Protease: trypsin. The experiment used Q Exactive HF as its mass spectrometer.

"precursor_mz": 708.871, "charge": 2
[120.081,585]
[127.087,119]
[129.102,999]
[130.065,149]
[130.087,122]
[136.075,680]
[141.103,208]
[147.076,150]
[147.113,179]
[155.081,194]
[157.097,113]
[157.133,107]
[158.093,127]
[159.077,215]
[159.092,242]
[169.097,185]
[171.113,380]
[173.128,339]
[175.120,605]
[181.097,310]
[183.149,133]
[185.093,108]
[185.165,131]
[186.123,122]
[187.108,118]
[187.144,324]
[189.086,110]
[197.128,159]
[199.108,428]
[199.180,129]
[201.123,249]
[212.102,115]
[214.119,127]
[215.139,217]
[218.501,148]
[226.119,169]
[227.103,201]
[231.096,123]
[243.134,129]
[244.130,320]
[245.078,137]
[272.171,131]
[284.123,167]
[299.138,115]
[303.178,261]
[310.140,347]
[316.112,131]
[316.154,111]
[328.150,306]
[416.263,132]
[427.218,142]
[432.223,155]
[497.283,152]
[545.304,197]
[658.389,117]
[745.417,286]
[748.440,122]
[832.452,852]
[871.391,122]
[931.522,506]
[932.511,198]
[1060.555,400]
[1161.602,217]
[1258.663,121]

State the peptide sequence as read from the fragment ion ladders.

Charge 2+ and m/z 708.871 put the neutral mass of the precursor at 1415.727 Da.

In the y series, reading runs from the C-terminus and begins at water plus a proton (19.018):
y1 175.120: +156.102 = R
y2 303.178: +128.058 = Q
y3 432.223: +129.045 = E
y4 545.304: +113.081 = L/I
y5 658.389: +113.085 = L/I
y6 745.417: +87.028 = S
y7 832.452: +87.035 = S
y8 931.522: +99.070 = V
y9 1060.555: +129.033 = E
y10 1161.602: +101.047 = T
y11 1258.663: +97.061 = P
Subtract the last y ion from the whole peptide (MH+): 158.07 = a gap consistent with A + S, or G + T

So far the sequence reads (158.07 Da)PTEVSSLLEQR, with masses in place of the unread parts. Mass does not tell L from I, so L stands for either.

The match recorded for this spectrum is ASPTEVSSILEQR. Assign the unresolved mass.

The gap of 158.07 is AS, calculated 158.069.
Its calculated mass is 1415.726 Da, and the precursor gives 1415.727.

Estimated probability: 0.99
Ion assignments: {"832.452": "y7", "175.120": "y1", "931.522": "y8", "1060.555": "y9", "310.140": "int(PTE-H2O)", "328.150": "int(PTE)", "745.417": "y6", "303.178": "y2", "1161.602": "y10", "159.077": "b2", "545.304": "y4", "432.223": "y3", "427.218": "int(PTEV)", "158.093": "y1-NH3", "1258.663": "y11", "658.389": "y5"}